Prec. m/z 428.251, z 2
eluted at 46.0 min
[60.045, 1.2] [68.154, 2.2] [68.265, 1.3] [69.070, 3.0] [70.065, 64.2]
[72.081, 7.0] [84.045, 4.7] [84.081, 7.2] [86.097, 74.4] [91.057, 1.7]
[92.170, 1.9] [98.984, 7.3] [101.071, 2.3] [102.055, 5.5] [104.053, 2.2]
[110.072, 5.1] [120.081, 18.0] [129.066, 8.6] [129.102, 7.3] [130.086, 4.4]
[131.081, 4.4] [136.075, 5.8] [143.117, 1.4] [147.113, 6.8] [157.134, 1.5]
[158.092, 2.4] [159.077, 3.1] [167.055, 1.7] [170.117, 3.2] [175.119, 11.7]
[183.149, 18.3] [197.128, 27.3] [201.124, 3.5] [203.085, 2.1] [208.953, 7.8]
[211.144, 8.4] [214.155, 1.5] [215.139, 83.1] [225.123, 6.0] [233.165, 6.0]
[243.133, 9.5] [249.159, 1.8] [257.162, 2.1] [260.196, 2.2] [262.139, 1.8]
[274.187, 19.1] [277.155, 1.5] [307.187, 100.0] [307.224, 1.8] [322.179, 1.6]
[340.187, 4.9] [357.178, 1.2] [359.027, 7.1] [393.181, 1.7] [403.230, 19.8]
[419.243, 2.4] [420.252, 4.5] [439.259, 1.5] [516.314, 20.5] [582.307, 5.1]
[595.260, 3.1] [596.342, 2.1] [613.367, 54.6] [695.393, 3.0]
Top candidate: EIPLEVR [98%]
Calculated mass: 854.4862 Da | Observed mass: 854.487 Da
Fragment matches: {"175.119": "y1", "274.187": "y2", "403.230": "y3", "516.314": "y4", "613.367": "y5", "307.187": "y5^2", "243.133": "b2", "340.187": "b3", "158.092": "y1-NH3", "257.162": "y2-NH3", "596.342": "y5-NH3", "225.123": "b2-H2O", "322.179": "b3-H2O", "102.055": "a1", "215.139": "a2", "419.243": "p-H2O^2", "183.149": "int(IP-CO)", "211.144": "int(IP)", "70.065": "Imm-P", "72.081": "Imm-V", "84.045": "Imm-E-H2O", "86.097": "Imm-L/I"}

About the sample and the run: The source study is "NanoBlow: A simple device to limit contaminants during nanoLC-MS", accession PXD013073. The sample analysed here came from Mus musculus. Sample details: material: brain tryptic digest; dose: 100 ng peptide injected. Cleaved with trypsin. Instrument: Q Exactive; fragmentation: HCD.